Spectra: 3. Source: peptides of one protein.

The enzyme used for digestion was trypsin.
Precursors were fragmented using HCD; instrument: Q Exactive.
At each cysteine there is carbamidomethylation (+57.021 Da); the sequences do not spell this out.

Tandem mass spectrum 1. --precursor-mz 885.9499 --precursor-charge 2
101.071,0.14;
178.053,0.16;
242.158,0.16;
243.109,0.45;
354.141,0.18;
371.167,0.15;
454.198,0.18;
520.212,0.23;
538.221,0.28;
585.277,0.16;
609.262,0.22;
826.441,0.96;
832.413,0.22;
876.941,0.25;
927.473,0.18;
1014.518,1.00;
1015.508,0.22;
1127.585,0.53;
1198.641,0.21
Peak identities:
| m/z | ion |
|---|---|
| 242.16 | y2 |
| 826.44 | y8 |
| 1014.52 | y10 |
| 1198.64 | y12 |
| 243.11 | b2 |
| 371.17 | b3 |
| 354.14 | b3-NH3 |
| 454.20 | b4-H2O |
| 101.07 | a1 |
| 876.94 | parent-H2O²⁺ |
Best match: QNQTTAISTPASSEISK(+8) [90%]

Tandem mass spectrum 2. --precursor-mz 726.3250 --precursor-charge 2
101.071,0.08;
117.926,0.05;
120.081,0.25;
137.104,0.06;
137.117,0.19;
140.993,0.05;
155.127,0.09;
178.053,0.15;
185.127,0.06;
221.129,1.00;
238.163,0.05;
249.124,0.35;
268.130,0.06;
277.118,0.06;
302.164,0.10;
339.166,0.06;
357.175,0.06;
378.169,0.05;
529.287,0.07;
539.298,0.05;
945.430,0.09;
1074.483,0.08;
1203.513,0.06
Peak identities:
| m/z | ion |
|---|---|
| 155.13 | y1 |
| 302.16 | y2 |
| 529.29 | y4 |
| 945.43 | y7 |
| 1074.48 | y8 |
| 1203.51 | y9 |
| 249.12 | b2 |
| 378.17 | b3 |
| 137.12 | y1-H2O |
| 238.16 | y2-CH4SO |
| 221.13 | a2 |
| 277.12 | internal-FE |
| 101.07 | imm Q |
| 120.08 | imm F |
Best match: TFEECQQNLM(ox)K(+8) [99%]

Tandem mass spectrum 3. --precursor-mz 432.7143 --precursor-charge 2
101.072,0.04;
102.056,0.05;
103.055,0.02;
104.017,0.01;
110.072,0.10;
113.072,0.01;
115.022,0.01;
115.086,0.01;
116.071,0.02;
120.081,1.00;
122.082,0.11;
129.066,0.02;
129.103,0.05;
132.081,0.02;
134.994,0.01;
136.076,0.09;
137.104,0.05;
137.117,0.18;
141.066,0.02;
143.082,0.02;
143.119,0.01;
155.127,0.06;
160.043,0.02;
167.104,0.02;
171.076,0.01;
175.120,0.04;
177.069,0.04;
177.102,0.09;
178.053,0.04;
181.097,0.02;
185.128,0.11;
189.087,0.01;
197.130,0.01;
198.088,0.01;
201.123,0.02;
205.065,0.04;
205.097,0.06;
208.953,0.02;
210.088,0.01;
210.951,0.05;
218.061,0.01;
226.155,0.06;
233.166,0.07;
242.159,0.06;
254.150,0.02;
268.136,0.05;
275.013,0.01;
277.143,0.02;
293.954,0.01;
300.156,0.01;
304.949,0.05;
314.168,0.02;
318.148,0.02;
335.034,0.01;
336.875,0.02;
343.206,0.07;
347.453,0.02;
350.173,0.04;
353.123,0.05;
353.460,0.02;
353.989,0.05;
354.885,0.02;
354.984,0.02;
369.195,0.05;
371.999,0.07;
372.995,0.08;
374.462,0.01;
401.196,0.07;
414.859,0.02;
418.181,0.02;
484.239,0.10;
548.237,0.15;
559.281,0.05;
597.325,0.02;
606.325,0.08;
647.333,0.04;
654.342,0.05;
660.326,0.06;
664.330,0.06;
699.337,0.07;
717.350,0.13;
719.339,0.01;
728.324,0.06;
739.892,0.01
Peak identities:
| m/z | ion |
|---|---|
| 155.13 | y1 |
| 242.16 | y2 |
| 343.21 | y3 |
| 559.28 | y5 |
| 660.33 | y6 |
| 717.35 | y7 |
| 205.10 | b2 |
| 137.12 | y1-H2O |
| 699.34 | y7-H2O |
| 350.17 | y7-H2O²⁺ |
| 177.10 | a2 |
| 102.06 | imm E |
| 120.08 | imm F |
Best match: FGTSETSK(+8) [99%]

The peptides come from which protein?
E3 SUMO-protein ligase RanBP2 (RANBP2, P49792, Homo sapiens).